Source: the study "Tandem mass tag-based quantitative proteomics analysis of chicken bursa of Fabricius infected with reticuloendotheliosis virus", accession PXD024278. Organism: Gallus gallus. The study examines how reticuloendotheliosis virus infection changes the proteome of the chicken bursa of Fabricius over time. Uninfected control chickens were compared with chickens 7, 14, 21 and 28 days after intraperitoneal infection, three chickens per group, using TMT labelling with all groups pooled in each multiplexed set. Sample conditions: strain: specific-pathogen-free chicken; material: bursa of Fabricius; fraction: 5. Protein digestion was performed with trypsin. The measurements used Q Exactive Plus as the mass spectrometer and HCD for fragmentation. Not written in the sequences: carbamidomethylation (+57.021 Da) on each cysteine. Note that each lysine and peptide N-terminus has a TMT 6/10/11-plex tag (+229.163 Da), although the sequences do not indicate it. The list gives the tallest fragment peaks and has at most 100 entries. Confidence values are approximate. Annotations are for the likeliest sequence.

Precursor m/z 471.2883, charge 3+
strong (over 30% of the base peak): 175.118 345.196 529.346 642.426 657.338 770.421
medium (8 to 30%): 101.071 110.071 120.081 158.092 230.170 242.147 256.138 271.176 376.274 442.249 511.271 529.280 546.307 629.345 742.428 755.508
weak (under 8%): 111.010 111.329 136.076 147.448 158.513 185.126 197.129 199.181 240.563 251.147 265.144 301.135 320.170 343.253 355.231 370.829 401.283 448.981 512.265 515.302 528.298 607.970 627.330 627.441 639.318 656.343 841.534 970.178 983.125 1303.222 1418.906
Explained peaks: immonium Q at 101.071, y1-NH3 at 158.092, y1 at 175.118, int(AL) at 185.126, tag ion at 230.170, int(QL) at 242.147, y2-NH3 at 271.176, b1 at 345.196, int(QLI) at 355.231, y3 at 401.283, b2 at 442.249, b3-H2O at 511.271, b3 at 529.280, y5 at 529.346, a4 at 629.345, y6 at 642.426, b4 at 657.338, a5 at 742.428, y7 at 755.508, b5 at 770.421
Leading candidate: DPSQLIGALIR [near certain]
Modified residues: only the fixed ones
Calculated monoisotopic mass: 1410.8398 Da
Precursor error: +2.3 ppm
Bonds covered: 8 of 10
Taxon: Gallus gallus
Neutral mass: 1410.843 Da
Residues whose order the peaks leave open: G7-A8